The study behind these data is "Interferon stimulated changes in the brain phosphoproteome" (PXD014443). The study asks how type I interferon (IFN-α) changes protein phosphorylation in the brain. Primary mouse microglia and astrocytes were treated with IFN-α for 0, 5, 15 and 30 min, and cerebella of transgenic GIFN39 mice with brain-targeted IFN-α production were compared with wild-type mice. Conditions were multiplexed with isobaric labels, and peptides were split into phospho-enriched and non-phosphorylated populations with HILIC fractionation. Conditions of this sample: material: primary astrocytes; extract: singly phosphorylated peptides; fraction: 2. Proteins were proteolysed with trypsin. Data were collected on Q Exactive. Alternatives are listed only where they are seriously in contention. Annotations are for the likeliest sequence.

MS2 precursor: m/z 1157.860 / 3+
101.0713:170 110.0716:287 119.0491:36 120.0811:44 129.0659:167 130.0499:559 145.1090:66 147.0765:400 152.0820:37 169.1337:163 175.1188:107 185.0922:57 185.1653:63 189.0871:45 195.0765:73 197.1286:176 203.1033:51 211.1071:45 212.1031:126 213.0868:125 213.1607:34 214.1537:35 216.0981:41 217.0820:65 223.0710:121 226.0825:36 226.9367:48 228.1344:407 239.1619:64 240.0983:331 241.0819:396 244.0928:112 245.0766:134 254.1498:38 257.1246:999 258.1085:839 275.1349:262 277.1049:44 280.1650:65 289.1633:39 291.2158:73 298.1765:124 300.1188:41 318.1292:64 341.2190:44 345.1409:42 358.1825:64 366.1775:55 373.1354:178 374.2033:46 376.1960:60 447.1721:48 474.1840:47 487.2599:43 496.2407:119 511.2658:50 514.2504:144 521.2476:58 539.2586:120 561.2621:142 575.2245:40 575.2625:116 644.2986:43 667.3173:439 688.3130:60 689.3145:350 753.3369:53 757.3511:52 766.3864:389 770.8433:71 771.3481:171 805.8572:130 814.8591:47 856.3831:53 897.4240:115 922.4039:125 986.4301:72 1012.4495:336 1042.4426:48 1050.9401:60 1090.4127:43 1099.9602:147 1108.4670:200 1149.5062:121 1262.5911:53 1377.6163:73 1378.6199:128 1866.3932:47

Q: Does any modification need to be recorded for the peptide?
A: Yes. Modification(s): an iTRAQ 4-plex tag on the N-terminus.

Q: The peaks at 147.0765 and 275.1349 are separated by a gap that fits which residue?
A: The gap comes to 128.0584. The residue that fits is glutamine (Q), residue mass 128.0586.

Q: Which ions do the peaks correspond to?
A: 101.0713 imm. Q, 110.0716 imm. H, 129.0659 y1-H2O, 130.0499 y1-NH3, 145.1090 tag ion, 147.0765 y1, 169.1337 PV-CO internal, 185.0922 TT-H2O internal, 185.1653 IV-CO internal, 189.0871 ST internal, 197.1286 PV internal, 203.1033 TT internal, 212.1031 NP internal, 213.1607 IV internal, 216.0981 TN internal, 217.0820 TD internal, 226.0825 NE-H2O internal, 228.1344 QV internal, 244.0928 NE internal, 245.0766 DE internal, 257.1246 y2-H2O, 258.1085 y2-NH3, 275.1349 y2, 280.1650 PVT-H2O internal, 289.1633 b2, 298.1765 PVT internal, 300.1188 TTD-H2O internal, 318.1292 TTD internal, 341.2190 QIV internal, 345.1409 TNE internal, 358.1825 b3-H2O, 366.1775 DHL internal, 373.1354 NEE internal, 374.2033 y3, 376.1960 b3, 447.1721 TTDE internal, 474.1840 TNEE internal, 511.2658 a4, 514.2504 PVTTD internal, 521.2476 b4-H2O, 539.2586 b4, 575.2625 b9++, 667.3173 b5, 689.3145 b11++, 766.3864 b6, 770.8433 b12++, 805.8572 b13-NH3++, 856.3831 b14-NH3++, 897.4240 b7, 986.4301 b16++, 1012.4495 b8, 1042.4426 b17-NH3++, 1050.9401 b17++, 1149.5062 b9, 1262.5911 b10, 1377.6163 b11

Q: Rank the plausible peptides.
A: (+144.10)-GSSYQVMDHLDYSTNEENPVTTDEQIVQQ
Probability correct: 0.99

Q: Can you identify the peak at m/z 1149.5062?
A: The ion b9 accounts for m/z 1149.5062: the first 9 residues (GSSYQVMDH), charge 1+.

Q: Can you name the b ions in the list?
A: b2, b3, b4, b5, b6, b7, b8, b9, b10, b11, b12, b16 and b17.

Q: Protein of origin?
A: Signal peptide peptidase-like 2A (Sppl2a, Q9JJF9), residues 495 to 523.